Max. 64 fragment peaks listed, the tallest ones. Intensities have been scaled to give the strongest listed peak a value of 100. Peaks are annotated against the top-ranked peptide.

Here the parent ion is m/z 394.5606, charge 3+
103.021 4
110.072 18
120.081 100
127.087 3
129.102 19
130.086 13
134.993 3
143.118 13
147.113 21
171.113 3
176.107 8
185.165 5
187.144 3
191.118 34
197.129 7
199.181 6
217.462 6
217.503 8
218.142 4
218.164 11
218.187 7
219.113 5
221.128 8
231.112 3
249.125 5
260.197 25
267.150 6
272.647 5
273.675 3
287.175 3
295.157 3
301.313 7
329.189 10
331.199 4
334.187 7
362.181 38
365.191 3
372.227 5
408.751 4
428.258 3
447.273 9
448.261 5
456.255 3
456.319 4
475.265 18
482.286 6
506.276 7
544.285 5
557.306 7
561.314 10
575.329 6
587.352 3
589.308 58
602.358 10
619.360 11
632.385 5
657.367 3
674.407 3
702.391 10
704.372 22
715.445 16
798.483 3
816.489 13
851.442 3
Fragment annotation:
147.113	y1
260.197	y2
602.358	y5
715.445	y6
816.489	y7
408.751	y7++
482.286	y8++
219.113	b2
129.102	y1-H2O
130.086	y1-NH3
798.483	y7-H2O
191.118	a2
456.255	internal-LARD
120.081	immonium F
Candidates, best first:
- AFFTLARDIK: confident, 99%
Calculated mass: 1180.6604 Da
Error: -0.4 ppm
Explained intensity: 40%
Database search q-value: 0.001
Organism: Mus musculus
Cleavage: one end was not made by the enzyme
Residues the ladder does not order: A1-F2, A6-D8

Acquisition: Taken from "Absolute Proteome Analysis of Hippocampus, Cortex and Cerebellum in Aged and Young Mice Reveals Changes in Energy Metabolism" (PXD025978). The sample was prepared from Mus musculus. Enzymatic digestion was performed using trypsin. Fragmentation: HCD; instrument: Q Exactive HF.